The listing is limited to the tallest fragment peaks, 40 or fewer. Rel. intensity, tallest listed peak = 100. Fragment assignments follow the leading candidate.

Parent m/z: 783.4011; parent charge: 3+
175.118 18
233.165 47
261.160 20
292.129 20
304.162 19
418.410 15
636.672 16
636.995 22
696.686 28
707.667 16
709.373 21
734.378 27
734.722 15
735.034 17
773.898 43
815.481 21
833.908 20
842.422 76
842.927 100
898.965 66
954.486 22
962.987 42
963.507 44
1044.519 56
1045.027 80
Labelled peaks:
175.118	y_1
233.165	a_2
261.160	b_2
292.129	internal-YQ
304.162	y_2
696.686	y_16 3+
709.373	y_11 2+
734.378	y_17 3+
773.898	y_12 2+
815.481	y_6
833.908	y_13-NH3 2+
842.422	y_13 2+
842.927	y_13 2+ iso1
898.965	y_14 2+
954.486	y_15-NH3 2+
962.987	y_15 2+
1044.519	y_16 2+
1045.027	y_16 2+ iso1
Top candidate: FLYQLHETEKEDLIREER
Conf.: 99%
Mods: none | Chemical formula: C104H162N28O34 | Share of listed intensity explained: 83% | Bond coverage: 10 of 17 | Protein: U5 small nuclear ribonucleoprotein 200 kDa helicase (Snrnp200, Q6P4T2) | Location: 359-376 | Organism: Mus musculus | Neutral mass: 2347.181 Da | Residues whose order the peaks leave open: T8-D12, L13-E16

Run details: The sample is from Mus musculus. The enzyme used for digestion was trypsin. Fragment spectra were generated by HCD and measured on Orbitrap Exploris 480.